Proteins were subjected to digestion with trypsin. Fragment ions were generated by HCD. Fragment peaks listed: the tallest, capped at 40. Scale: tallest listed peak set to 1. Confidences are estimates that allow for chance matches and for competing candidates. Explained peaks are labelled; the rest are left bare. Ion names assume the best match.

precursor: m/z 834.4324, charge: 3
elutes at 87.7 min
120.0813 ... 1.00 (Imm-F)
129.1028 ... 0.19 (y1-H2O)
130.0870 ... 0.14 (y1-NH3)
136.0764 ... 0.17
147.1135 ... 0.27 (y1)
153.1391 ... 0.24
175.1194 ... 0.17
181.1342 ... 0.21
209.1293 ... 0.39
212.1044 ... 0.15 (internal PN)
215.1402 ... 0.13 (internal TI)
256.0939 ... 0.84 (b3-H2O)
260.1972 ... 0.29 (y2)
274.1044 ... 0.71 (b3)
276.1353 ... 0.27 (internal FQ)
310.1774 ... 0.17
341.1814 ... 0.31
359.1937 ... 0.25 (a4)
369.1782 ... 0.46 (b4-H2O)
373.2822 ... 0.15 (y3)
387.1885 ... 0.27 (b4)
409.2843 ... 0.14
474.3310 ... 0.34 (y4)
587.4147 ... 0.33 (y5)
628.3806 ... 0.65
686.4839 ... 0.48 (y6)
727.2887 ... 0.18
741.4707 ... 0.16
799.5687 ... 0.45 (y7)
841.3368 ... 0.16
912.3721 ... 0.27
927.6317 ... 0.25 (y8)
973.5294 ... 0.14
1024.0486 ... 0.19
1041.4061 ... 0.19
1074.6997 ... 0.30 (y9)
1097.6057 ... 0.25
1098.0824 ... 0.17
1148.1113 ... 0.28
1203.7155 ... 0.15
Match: N[+0.9840]GTIPDPNSTDNAEFQLVLTIIK (confidence 0.98)
PTMs: deamidation on N1
Formula: C110H177N27O39
Bonds covered: 11 of 22
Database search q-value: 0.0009
Observed mass: 2500.275 Da